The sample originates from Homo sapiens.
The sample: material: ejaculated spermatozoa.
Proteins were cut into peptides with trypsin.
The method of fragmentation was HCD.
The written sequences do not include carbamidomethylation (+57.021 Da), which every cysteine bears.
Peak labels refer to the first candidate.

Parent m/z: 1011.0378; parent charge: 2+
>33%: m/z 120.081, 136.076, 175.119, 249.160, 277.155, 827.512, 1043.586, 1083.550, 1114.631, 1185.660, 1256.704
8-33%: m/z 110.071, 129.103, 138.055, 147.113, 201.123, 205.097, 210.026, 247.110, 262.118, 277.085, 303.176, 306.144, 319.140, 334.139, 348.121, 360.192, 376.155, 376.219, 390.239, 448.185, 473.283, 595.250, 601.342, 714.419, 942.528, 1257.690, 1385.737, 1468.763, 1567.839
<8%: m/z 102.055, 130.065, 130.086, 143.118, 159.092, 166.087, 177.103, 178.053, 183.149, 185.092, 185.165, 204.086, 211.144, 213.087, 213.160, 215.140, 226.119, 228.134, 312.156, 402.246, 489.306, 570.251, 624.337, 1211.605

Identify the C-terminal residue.
Arginine, R.

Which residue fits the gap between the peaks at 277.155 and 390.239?
The residue matching the gap of 113.084 is leucine or isoleucine (L/I), residue mass 113.084.

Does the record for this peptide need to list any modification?
Yes, it is modified: oxidation on M5.

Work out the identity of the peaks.
102.055: E immonium, 136.076: Y immonium, 175.119: y1, 185.165: int. IV-CO, 213.160: int. IV, 228.134: int. VQ, 247.110: int. VM(ox), 249.160: a2, 277.085: int. M(ox)E, 277.155: b2, 303.176: y2, 348.121: int. M(ox)EA, 376.155: int. VM(ox)E, 390.239: b3, 402.246: y3, 473.283: y4, 489.306: b4, 601.342: y5, 714.419: y6, 827.512: y7, 942.528: y8, 1043.586: y9, 1114.631: y10, 1185.660: y11, 1256.704: y12, 1385.737: y13, 1567.839: y15-CH4SO

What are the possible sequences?
1) LYIVM(ox)EAAATDLLQAVQR - very high